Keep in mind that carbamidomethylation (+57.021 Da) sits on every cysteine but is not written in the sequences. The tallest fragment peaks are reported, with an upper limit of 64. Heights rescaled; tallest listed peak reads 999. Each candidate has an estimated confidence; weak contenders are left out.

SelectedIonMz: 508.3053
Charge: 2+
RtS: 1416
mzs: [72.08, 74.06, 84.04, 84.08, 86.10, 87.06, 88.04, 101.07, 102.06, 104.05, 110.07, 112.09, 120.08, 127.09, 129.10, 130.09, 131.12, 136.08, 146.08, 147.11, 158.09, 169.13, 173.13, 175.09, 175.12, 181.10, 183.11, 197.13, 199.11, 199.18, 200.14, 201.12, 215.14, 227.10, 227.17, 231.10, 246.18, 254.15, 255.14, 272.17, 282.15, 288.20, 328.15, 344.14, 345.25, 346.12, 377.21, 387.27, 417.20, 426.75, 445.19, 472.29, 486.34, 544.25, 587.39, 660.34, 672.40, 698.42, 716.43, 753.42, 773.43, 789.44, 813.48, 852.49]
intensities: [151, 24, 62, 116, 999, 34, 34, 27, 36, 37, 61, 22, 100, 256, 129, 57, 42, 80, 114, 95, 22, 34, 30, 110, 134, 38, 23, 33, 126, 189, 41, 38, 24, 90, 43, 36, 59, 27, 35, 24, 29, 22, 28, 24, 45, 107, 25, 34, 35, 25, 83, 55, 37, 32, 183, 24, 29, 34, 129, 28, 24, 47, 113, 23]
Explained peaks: 147.11 y1, 246.18 y2, 345.25 y3, 789.44 y7, 227.17 b2, 129.10 y1-H2O, 130.09 y1-NH3, 199.18 a2, 344.14 internal EDV, 346.12 internal TED, 445.19 internal TEDV, 72.08 imm V, 74.06 imm T, 84.04 imm E-H2O, 84.08 imm K-NH3, 86.10 imm L/I, 88.04 imm D, 102.06 imm E
First choice: ILTEDVVVK
Estimated confidence: firm
Alternatives: -
Molecular formula: C46H82N10O15 | Intensity explained: 47% | Bonds covered: 4 of 8 | Protein match: DNA-(apurinic or apyrimidinic site) endonuclease (APE1, O97240) | Residues: 262-270 | Protein's organism: Plasmodium falciparum | Neutral mass: 1014.596 Da | Residues whose order the peaks leave open: T3-V6

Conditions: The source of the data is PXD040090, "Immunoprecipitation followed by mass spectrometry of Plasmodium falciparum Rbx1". Biological source: Plasmodium falciparum 3D7. The sample: genotype: episomal PfRbx1-myc expression; treatment: Myc-Trap immunoprecipitation; extract: anti-Myc immunoprecipitate eluate. The protease here was trypsin. For these measurements the instrument was Q Exactive HF and fragmentation was done by HCD.